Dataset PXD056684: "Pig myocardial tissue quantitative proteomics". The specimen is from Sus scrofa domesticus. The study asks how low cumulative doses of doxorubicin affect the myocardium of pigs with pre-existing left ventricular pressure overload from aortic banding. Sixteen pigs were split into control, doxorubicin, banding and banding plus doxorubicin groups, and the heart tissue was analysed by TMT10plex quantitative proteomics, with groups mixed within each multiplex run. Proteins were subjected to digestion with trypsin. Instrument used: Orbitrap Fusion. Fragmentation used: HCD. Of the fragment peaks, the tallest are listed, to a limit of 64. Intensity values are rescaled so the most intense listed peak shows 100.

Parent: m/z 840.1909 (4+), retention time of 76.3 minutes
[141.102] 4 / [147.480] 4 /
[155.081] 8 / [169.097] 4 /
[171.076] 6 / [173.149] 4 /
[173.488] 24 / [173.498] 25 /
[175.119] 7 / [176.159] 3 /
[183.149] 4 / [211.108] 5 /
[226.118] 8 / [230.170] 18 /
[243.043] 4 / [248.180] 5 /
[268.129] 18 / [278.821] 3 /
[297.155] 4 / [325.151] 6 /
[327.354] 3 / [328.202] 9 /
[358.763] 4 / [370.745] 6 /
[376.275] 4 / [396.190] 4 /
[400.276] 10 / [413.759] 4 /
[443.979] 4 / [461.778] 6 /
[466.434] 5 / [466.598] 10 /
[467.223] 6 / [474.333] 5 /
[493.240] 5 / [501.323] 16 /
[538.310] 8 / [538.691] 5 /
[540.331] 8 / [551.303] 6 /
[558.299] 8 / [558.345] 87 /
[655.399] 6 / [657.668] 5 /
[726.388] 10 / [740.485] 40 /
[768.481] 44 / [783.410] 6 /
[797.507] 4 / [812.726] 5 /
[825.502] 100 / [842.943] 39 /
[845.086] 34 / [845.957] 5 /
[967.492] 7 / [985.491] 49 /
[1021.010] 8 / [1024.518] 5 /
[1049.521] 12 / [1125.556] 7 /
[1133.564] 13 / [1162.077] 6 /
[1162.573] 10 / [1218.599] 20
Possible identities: unknown
Precursor neutral mass: 3356.734 Da